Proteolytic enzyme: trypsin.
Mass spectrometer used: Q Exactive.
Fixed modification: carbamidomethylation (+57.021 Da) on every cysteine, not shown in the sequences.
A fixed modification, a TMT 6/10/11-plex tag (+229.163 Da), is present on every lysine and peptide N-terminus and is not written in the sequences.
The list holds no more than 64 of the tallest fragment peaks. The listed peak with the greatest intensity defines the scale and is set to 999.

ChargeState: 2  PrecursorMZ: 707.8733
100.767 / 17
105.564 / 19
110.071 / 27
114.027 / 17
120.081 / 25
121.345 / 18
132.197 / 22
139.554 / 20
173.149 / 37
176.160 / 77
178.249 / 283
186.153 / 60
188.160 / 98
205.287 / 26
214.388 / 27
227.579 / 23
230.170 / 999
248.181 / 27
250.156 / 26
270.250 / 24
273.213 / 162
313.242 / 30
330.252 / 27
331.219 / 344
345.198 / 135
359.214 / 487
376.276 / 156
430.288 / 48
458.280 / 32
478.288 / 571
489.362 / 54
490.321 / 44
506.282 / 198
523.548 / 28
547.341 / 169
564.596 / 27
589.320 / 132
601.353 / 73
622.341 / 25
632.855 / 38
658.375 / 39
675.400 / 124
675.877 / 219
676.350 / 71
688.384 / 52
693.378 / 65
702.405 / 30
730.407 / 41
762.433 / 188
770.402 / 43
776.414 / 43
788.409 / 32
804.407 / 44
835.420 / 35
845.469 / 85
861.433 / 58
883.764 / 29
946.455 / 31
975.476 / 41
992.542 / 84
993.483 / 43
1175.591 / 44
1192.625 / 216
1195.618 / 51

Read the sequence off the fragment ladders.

Precursor neutral mass is 1413.732 Da (m/z 707.8733, charge state 2+).

y ions, from the C-terminus, starting at water plus a proton (19.018):
y1 376.276: +357.258 = K(+229.16)
y2 490.321: +114.045 = N
y3 547.341: +57.020 = G
y4 675.400: +128.059 = Q
y5 762.433: +87.033 = S
From the final y ion to the full peptide (MH+): 652.31 = unidentified residues

Here is the b series, read from the N-terminus and starting from a proton (1.007):
b1 359.214: +358.207 = E with the terminal +229.16
b2 506.282: +147.068 = F

Joining the ladders at b 506.282 and y 762.433: 147.03 = M(+15.99)

Peptide: EFM[Oxidation]SQGNK | calculated mass: 1413.733 Da.

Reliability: near certain
Ion assignments: 120.081: Imm-F | 230.170: cleaved tag | 331.219: a1 | 359.214: b1 | 376.276: y1 | 478.288: a2 | 490.321: y2 | 506.282: b2 | 547.341: y3 | 589.320: b3-64 | 658.375: y4-17 | 675.400: y4 | 675.877: parent-64^2 | 676.350: b4-64 | 762.433: y5 | 804.407: b5-64 | 845.469: y6-64 | 861.433: b6-64 | 975.476: b7-64 | 992.542: y7-64